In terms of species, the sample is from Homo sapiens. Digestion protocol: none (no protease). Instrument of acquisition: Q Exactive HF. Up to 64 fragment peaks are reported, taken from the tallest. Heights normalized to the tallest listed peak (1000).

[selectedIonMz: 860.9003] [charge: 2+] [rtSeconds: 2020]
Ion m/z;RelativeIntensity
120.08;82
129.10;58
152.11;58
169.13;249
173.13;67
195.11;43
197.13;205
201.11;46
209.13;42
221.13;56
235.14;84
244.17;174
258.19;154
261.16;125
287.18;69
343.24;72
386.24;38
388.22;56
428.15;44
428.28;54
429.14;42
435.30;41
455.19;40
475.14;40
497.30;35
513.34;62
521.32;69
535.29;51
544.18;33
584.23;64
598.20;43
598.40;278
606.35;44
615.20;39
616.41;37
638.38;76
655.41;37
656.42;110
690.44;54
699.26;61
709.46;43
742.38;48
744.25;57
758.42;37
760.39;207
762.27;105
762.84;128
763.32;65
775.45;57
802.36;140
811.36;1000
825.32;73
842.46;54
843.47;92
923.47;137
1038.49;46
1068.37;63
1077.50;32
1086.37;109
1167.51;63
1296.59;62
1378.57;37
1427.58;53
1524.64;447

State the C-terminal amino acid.
Residue: lysine (K).

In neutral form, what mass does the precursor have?
1719.786 Da; that is (m/z − 1.00728) times 2.

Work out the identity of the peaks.
244.17 y2; 388.22 y4; 535.29 y5; 760.39 y7; 923.47 y8; 1038.49 y9; 1167.51 y10; 1296.59 y11; 1427.58 y12; 1524.64 y13; 762.84 y13++; 811.36 y14++; 197.13 b2; 129.10 y1-H2O; 742.38 y7-H2O; 802.36 y14-H2O++; 169.13 a2; 195.11 internal PP; 455.19 internal PPME; 584.23 internal PPMEE; 699.26 internal PPMEED; 120.08 imm(F)

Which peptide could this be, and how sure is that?
1. VPPMEEDYPQFGSPK (confidence 99%)

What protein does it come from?
Alpha-2-antiplasmin (SERPINF2, P08697), residues 477 to 491.

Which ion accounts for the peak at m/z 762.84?
For m/z 762.84, the assignment is y13++: the last 13 residues (PMEEDYPQFGSPK), charge 2+.

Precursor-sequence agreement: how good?
Expected m/z 860.8980; deviation +2.7 ppm.

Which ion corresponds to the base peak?
The ion observed at m/z 811.36 is y14++. It represents the last 14 residues (PPMEEDYPQFGSPK), charge 2+.